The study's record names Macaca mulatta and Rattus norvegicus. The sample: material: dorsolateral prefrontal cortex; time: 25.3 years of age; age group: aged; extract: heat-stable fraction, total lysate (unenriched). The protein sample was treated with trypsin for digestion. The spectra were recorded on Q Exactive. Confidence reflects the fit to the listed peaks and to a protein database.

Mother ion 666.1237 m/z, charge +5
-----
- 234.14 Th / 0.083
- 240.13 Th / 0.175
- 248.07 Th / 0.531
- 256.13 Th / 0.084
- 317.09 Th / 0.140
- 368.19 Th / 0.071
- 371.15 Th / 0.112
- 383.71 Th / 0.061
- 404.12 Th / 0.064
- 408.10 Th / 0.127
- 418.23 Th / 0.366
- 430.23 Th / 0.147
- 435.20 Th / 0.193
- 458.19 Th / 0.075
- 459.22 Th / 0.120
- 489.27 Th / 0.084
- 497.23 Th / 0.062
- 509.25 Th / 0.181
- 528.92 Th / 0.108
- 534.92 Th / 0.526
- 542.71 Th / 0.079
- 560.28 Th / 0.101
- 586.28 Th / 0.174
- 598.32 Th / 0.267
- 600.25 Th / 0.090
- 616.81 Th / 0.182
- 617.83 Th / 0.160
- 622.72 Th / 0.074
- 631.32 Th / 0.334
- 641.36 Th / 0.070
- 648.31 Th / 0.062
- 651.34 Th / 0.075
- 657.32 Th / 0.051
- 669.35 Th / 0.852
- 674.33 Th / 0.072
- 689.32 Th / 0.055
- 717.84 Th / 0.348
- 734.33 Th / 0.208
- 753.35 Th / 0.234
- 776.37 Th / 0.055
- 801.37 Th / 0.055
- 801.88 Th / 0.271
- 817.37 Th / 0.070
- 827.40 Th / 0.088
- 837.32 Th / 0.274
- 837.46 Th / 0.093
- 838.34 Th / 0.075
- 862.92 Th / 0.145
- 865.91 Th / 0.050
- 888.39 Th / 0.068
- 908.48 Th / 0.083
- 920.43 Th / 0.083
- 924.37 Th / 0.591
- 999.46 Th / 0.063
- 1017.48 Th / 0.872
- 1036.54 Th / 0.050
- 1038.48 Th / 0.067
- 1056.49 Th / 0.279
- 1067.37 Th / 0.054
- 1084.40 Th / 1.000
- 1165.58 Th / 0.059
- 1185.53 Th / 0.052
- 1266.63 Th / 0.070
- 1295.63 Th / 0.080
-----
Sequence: KTEAPAAPAAQETKSDGAPASDSKPGSSEAAPSSK (firm, 99%)
Modifications: none | Monoisotopic mass: 3325.5910 Da | Matched intensity: 53% | Backbone bonds with an ion: 20 of 34 | Precursor neutral mass: 3325.582 Da | Residues the ladder does not order: K1-A4, P5-A6, K14-D16, S23-K24, G26-S27, S28-A31, P32-S33, S34-K35
Assignments:
-----
- 234.14 Th / 0.083 "y2"
- 240.13 Th / 0.175 "internal APA"
- 248.07 Th / 0.531 "unknown"
- 256.13 Th / 0.084 "internal PAS"
- 317.09 Th / 0.140 "unknown"
- 368.19 Th / 0.071 "internal PAAQ"
- 371.15 Th / 0.112 "internal PASD"
- 383.71 Th / 0.061 "b8++"
- 404.12 Th / 0.064 "unknown"
- 408.10 Th / 0.127 "unknown"
- 418.23 Th / 0.366 "y4"
- 430.23 Th / 0.147 "b4"
- 435.20 Th / 0.193 "unknown"
- 458.19 Th / 0.075 "internal PASDS"
- 459.22 Th / 0.120 "unknown"
- 489.27 Th / 0.084 "unknown"
- 497.23 Th / 0.062 "internal PAAQE"
- 509.25 Th / 0.181 "y11++"
- 528.92 Th / 0.108 "unknown"
- 534.92 Th / 0.526 "y17+++"
- 542.71 Th / 0.079 "unknown"
- 560.28 Th / 0.101 "unknown"
- 586.28 Th / 0.174 "internal PASDSK"
- 598.32 Th / 0.267 "b6"
- 600.25 Th / 0.090 "unknown"
- 616.81 Th / 0.182 "y13++"
- 617.83 Th / 0.160 "unknown"
- 622.72 Th / 0.074 "unknown"
- 631.32 Th / 0.334 "unknown"
- 641.36 Th / 0.070 "a7"
- 648.31 Th / 0.062 "unknown"
- 651.34 Th / 0.075 "b7-H2O"
- 657.32 Th / 0.051 "unknown"
- 669.35 Th / 0.852 "b7"
- 674.33 Th / 0.072 "y14++"
- 689.32 Th / 0.055 "unknown"
- 717.84 Th / 0.348 "y15++"
- 734.33 Th / 0.208 "unknown"
- 753.35 Th / 0.234 "y16++"
- 776.37 Th / 0.055 "y8"
- 801.37 Th / 0.055 "unknown"
- 801.88 Th / 0.271 "y17++"
- 817.37 Th / 0.070 "unknown"
- 827.40 Th / 0.088 "b17++"
- 837.32 Th / 0.274 "unknown"
- 837.46 Th / 0.093 "unknown"
- 838.34 Th / 0.075 "unknown"
- 862.92 Th / 0.145 "b18++"
- 865.91 Th / 0.050 "y19++"
- 888.39 Th / 0.068 "unknown"
- 908.48 Th / 0.083 "b10"
- 920.43 Th / 0.083 "y10"
- 924.37 Th / 0.591 "unknown"
- 999.46 Th / 0.063 "y11-H2O"
- 1017.48 Th / 0.872 "y11"
- 1036.54 Th / 0.050 "b11"
- 1038.48 Th / 0.067 "unknown"
- 1056.49 Th / 0.279 "unknown"
- 1067.37 Th / 0.054 "unknown"
- 1084.40 Th / 1.000 "unknown"
- 1165.58 Th / 0.059 "b12"
- 1185.53 Th / 0.052 "unknown"
- 1266.63 Th / 0.070 "b13"
- 1295.63 Th / 0.080 "unknown"
-----